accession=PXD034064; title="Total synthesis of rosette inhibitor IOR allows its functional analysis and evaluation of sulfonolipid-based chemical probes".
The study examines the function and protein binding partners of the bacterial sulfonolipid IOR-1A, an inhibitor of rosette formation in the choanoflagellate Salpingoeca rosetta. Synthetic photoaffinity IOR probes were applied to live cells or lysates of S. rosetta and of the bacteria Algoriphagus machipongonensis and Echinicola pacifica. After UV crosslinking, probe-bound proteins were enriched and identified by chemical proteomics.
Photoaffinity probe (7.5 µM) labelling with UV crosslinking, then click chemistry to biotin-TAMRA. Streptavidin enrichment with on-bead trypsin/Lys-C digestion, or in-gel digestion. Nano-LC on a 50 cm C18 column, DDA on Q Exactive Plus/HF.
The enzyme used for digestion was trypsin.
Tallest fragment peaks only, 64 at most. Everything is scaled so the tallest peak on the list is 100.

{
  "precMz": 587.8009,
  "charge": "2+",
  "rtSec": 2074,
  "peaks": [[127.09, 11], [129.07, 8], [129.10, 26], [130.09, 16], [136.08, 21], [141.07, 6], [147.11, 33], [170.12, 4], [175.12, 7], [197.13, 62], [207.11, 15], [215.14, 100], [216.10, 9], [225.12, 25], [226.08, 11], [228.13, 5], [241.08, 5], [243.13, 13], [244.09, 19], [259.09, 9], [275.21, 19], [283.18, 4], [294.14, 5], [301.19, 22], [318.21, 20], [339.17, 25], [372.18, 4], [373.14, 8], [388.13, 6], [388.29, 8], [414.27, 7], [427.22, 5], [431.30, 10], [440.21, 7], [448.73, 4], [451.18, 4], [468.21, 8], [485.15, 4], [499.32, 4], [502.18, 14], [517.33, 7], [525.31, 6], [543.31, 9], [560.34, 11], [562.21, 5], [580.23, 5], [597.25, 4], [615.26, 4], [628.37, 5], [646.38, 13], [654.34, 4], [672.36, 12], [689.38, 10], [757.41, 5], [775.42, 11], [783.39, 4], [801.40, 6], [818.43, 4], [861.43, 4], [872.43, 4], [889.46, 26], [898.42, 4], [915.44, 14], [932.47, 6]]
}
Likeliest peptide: ELNEEEIK(carb)K
Estimated probability: 0.90
Lower-ranked matches: nothing close
PTMs: carbamylation on K8
Monoisotopic mass: 1173.5877 Da
Share of listed intensity explained: 61%
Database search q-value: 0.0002
Source protein: 3-hydroxyacyl-CoA dehydrogenase (GCM10007049_11080, A0A918PRJ7)
Species: Echinicola pacifica
Precursor neutral mass: 1173.587 Da
Marked peaks: 147.11 y1 | 318.21 y2 | 431.30 y3 | 560.34 y4 | 689.38 y5 | 818.43 y6 | 932.47 y7 | 243.13 b2 | 615.26 b5 | 129.10 y1-18 | 130.09 y1-17 | 301.19 y2-17 | 414.27 y3-17 | 543.31 y4-17 | 672.36 y5-17 | 801.40 y6-17 | 915.44 y7-17 | 225.12 b2-18 | 339.17 b3-18 | 468.21 b4-18 | 597.25 b5-18 | 215.14 a2 | 216.10 int(NE-28) | 226.08 int(NE-18) | 228.13 int(LN) | 241.08 int(EE-18) | 244.09 int(NE) | 259.09 int(EE) | 372.18 int(EEI) | 373.14 int(NEE) | 388.13 int(EEE) | 502.18 int(NEEE)